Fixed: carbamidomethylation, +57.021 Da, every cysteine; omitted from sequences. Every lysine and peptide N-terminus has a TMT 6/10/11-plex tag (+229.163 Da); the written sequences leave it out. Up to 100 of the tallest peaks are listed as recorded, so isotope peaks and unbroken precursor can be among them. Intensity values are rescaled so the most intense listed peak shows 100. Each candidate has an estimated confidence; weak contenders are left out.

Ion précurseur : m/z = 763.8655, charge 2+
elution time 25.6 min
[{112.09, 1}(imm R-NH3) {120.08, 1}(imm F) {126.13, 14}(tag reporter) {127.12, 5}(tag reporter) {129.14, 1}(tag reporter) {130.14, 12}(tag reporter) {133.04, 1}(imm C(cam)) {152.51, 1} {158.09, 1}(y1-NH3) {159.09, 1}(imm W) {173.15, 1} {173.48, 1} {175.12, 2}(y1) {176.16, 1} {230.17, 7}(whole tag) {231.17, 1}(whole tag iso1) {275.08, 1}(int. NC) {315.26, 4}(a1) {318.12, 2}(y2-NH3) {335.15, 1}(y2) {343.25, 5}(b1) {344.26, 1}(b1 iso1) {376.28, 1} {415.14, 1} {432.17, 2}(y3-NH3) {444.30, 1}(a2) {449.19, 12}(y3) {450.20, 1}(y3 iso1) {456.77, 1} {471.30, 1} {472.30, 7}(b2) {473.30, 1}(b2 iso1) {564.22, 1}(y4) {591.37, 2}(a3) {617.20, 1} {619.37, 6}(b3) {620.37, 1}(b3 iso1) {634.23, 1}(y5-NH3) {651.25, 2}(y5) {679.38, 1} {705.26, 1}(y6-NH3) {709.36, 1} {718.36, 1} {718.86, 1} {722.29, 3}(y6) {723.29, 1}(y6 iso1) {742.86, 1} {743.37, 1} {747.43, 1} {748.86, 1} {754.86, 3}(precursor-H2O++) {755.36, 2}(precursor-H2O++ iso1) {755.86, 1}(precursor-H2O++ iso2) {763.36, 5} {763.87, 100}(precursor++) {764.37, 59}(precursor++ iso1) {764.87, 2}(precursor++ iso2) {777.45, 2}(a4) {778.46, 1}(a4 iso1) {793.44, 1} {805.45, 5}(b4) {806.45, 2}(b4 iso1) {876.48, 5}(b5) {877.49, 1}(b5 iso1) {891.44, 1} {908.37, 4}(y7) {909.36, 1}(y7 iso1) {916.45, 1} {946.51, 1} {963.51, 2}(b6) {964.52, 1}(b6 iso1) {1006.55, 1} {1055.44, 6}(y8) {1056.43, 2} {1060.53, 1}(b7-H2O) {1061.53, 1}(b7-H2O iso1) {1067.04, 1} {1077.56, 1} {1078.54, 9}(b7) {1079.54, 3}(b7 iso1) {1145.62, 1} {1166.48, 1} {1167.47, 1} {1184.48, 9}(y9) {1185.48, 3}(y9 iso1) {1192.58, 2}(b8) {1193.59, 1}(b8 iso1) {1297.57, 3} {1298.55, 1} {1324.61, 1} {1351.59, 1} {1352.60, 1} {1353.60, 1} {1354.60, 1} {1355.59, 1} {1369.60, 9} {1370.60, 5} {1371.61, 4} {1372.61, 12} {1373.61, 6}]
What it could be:
#1 IEFWASDNCR	near certain, 99%
Elemental formula: C64[13C]4H100N17[15N]O20S
Monoisotopic mass: 1525.7187 Da
Error: -1.4 ppm
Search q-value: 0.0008
Protein's organism: Chlamydomonas reinhardtii
Residues whose order the peaks leave open: none

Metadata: This one is from Chlamydomonas reinhardtii. The sample: material: extracellular vesicles from culture medium. Proteolysis was carried out with trypsin. MS instrument: Orbitrap Fusion | fragmentation: HCD.